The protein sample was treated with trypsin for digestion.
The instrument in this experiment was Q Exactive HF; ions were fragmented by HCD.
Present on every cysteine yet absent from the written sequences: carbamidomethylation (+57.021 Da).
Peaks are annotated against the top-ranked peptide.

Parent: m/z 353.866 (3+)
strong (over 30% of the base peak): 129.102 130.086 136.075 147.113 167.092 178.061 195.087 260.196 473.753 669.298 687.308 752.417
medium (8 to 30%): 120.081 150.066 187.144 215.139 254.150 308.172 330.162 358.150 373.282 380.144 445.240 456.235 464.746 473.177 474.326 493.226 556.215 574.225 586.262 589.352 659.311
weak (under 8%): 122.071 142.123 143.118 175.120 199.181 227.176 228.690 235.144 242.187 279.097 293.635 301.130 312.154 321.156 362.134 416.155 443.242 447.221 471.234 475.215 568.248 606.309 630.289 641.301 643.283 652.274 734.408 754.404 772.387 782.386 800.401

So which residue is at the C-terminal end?
Lysine, symbol K.

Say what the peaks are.
y1-H2O at 129.102, y1-NH3 at 130.086, immonium Y at 136.075, a2 at 143.118, y1 at 147.113, int. GH-CO at 167.092, y3 2+ at 187.144, int. GH at 195.087, int. LI-CO at 199.181, int. TL at 215.139, int. LI at 227.176, y2-H2O at 242.187, y2 at 260.196, int. YD at 279.097, b5 2+ at 293.635, int. HY at 301.130, b3 at 308.172, int. GHY at 358.150, int. YDT-H2O at 362.134, y3 at 373.282, int. YDT at 380.144, int. HYD at 416.155, a4 at 443.242, y7 2+ at 445.240, y8-H2O 2+ at 464.746, b4 at 471.234, int. GHYD at 473.177, y8 2+ at 473.753, y4 at 474.326, int. YDTL at 493.226, b5-H2O at 568.248, b5 at 586.262, y5 at 589.352, a6 at 659.311, b6-H2O at 669.298, b6 at 687.308, y6-H2O at 734.408, y6 at 752.417, b7-H2O at 782.386

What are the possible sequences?
LGHYDTLIK, probability 99%

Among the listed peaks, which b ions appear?
b3, b4, b5 and b6.

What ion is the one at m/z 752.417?
Peak at m/z 752.417, assigned y6: the last 6 residues (YDTLIK), charge 1+.